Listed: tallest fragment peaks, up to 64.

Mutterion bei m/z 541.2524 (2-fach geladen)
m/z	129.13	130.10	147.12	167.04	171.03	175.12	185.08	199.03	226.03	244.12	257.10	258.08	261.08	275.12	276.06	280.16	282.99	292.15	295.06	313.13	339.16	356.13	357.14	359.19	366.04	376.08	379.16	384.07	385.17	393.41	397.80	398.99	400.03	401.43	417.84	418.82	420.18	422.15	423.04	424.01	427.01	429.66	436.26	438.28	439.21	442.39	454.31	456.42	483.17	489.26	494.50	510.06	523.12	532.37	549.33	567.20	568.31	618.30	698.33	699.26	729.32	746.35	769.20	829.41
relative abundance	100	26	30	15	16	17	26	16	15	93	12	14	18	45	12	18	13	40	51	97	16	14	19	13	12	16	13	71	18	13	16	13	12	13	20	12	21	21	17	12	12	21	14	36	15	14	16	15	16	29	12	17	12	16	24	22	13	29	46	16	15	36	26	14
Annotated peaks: 147.12 y1 +K, 275.12 y2 +K, 438.28 y3 +Y, 567.20 y4 +E, 698.33 y5 +M, 769.20 y6 +A, 442.39 y7++ +N, 199.03 b2 +(-17.03)-QS, 313.13 b3 +N, 384.07 b4 +A, 129.13 y1-H2O, 257.10 y2-H2O, 420.18 y3-H2O, 295.06 b3-H2O, 366.04 b4-H2O, 171.03 a2, 532.37 prec-H2O++, 385.17 b4 iso1, 439.21 y3 iso1, 699.26 y5 iso1
Candidates, best first:
#1 (-17.03)-QSNAMEYKK | confident, 99%
PTMs: ammonia loss on the N-terminus
Molecular formula: C46H72N12O16S
Error: -0.7 ppm
Explained intensity: 45%
Cleavages seen: 7 of 8
Source protein: Calnexin (Canx, P35565)
Organism: Rattus norvegicus

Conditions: Source species: Rattus norvegicus. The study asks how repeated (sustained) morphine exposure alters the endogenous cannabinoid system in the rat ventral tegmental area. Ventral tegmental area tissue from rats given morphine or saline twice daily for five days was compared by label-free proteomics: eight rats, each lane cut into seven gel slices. Sample details: strain: Sprague Dawley; material: ventral tegmental area tissue; extract: RIPA lysate, SDS-PAGE in-gel trypsin digest. Run on Orbitrap Fusion Lumos. MS2 resolution: low (0.5 m/z tolerance).